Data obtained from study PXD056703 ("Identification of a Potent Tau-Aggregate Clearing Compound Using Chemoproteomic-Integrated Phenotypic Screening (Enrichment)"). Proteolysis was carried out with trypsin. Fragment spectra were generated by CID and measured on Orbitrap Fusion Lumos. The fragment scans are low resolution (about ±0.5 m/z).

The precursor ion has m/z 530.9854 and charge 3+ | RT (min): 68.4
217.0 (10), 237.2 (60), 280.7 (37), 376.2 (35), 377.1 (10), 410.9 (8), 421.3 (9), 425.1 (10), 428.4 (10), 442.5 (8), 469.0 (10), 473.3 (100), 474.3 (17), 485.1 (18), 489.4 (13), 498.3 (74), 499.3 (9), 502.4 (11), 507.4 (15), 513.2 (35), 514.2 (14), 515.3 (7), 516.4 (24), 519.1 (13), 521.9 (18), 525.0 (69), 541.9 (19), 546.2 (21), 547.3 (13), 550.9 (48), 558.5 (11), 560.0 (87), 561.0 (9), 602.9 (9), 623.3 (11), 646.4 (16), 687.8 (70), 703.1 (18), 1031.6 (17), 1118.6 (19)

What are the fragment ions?
376.2 (y1) | 473.3 (y2) | 237.2 (y2²⁺) | 280.7 (y3²⁺) | 442.5 (y6²⁺) | 602.9 (y9²⁺) | 646.4 (y10²⁺) | 703.1 (y11²⁺) | 469.0 (y11³⁺) | 498.3 (y12³⁺) | 1031.6 (b10) | 516.4 (b10²⁺) | 1118.6 (b11) | 560.0 (b11²⁺) | 507.4 (b10-H2O²⁺) | 550.9 (b11-H2O²⁺) | 525.0 (p-H2O³⁺) | 377.1 (y1 iso1) | 474.3 (y2 iso1)

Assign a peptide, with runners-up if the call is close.
* VSLSPHSPLLSPK[+229.1629] [0.99]

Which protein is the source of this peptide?
NAC-alpha domain-containing protein 1 (NACAD, O15069), residues 1297 to 1309.

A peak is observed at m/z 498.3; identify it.
The ion at m/z 498.3 is y12³⁺, corresponding to the last 12 residues (SLSPHSPLLSPK), charge 3+.

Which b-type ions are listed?
b10 and b11.